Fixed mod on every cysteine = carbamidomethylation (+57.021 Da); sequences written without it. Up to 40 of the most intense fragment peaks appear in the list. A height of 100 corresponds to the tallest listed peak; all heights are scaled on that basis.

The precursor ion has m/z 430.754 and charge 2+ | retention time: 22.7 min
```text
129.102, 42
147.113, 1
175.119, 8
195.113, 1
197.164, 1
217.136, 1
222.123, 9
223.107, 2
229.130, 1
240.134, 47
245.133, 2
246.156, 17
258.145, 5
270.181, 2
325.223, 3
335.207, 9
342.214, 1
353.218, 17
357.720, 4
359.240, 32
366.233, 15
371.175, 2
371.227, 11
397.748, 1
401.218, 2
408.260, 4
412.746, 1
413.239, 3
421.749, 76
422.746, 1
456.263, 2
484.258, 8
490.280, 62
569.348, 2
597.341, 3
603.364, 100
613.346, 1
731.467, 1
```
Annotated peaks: 175.119 is y1; 217.136 is int. LM-CO; 229.130 is y2-NH3; 240.134 is b2-H2O; 245.133 is int. LM; 246.156 is y2; 258.145 is b2; 342.214 is y3-NH3; 353.218 is b3-H2O; 357.720 is y6-NH3++; 359.240 is y3; 366.233 is y6++; 371.227 is b3; 421.749 is prec-H2O++; 484.258 is b4-H2O; 490.280 is y4; 597.341 is b5-H2O; 603.364 is y5
Peptide: EKLMLAR (0.99)
Modifications: none; Elemental formula: C37H69N11O10S; Theoretical neutral mass: 859.4950 Da; Cleavages seen: 6 of 6; Stretches of unproven order: none

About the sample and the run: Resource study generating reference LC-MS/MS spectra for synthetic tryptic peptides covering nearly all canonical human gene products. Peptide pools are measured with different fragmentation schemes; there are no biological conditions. Experimental condition: run type: standard. Precursor fragmentation: HCD. Material: synthetic peptides.